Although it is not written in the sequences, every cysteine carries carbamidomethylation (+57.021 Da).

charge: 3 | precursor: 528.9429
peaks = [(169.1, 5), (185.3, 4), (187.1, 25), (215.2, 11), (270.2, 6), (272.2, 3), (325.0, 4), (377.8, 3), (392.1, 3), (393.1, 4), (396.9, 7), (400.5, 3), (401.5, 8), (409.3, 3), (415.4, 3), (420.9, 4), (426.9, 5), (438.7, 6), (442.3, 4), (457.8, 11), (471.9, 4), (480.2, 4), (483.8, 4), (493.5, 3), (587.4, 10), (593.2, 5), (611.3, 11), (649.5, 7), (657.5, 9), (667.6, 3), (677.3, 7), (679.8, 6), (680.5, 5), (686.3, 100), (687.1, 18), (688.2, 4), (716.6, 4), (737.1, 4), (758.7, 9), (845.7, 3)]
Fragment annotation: 187.1 is a2; 215.2 is b2; 270.2 is y2-H2O; 272.2 is b3; 401.5 is y3; 457.8 is y12+++; 587.4 is y4; 657.5 is y11++; 686.3 is y12++; 716.6 is y5
Putative peptide: DVGPDRAASEWLLR [99%]
Chemical formula: C69H109N21O22
Precursor error: +0.8 ppm
Matched intensity: 55%
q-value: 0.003
Precursor neutral mass: 1583.807 Da

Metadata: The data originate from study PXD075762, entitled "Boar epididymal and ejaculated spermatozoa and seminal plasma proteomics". The sample was taken from Sus scrofa domesticus. Experimental condition: strain: Pietrain; material: epididymal spermatozoa; health: mature fertile; fraction: gel band 15; extract: SDS extraction, SDS-PAGE in-gel tryptic digest. The peptides result from digestion with trypsin. Fragmentation: CID; instrument: LTQ Orbitrap Velos. Fragments were measured at unit resolution, so match them within 0.5 m/z.